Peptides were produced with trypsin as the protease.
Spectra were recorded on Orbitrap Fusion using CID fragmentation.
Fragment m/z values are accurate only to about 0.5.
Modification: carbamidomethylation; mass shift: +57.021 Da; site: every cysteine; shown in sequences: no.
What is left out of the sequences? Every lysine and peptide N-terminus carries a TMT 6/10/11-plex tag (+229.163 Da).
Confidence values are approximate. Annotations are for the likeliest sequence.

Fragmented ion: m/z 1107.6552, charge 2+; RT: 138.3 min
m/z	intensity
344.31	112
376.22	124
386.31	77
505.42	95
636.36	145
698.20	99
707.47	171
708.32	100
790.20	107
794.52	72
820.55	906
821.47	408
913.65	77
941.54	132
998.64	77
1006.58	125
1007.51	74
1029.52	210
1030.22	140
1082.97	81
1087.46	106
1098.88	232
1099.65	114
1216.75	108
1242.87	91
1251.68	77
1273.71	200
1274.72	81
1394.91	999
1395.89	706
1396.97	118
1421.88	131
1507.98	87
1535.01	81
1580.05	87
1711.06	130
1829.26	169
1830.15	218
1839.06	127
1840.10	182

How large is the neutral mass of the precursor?
2213.296 Da, i.e. (m/z − 1.00728) × 2.

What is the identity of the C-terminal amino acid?
That is lysine (K).

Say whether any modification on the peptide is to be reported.
No modifications to list.

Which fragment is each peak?
y1 +K at 376.22, y2 +E at 505.42, y3 +M at 636.36, y4 +A at 707.47, y5 +I at 820.55, y7 +AD at 1006.58, y9 +PI at 1216.75, y10 +G at 1273.71, y15 at 1829.26, b1 +R at 386.31, b5 at 794.52, b6 +F at 941.54, b7 +G at 998.64, b11 at 1394.91, b11++ at 698.20, b12 +I at 1507.98, b13++ +A at 790.20, b15 +ME at 1839.06, a6 at 913.65, precursor-H2O++ at 1098.88, y4 iso1 at 708.32, y5 iso1 at 821.47, y7 iso1 at 1007.51, y10 iso1 at 1274.72, b11 iso1 at 1395.89, y15 iso1 at 1830.15

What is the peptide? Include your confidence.
RPVVLFGPIADIAMEK
Reliability: very high

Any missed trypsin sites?
No site was missed.

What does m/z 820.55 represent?
The peak at m/z 820.55 comes from y5, that is, the last 5 residues (IAMEK), charge 1+.

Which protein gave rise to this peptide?
Tight junction protein 2 (TJP2, Q9UDY2), residues 731 to 746.

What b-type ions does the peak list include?
b1, b5, b6, b7, b11, b12, b13 and b15.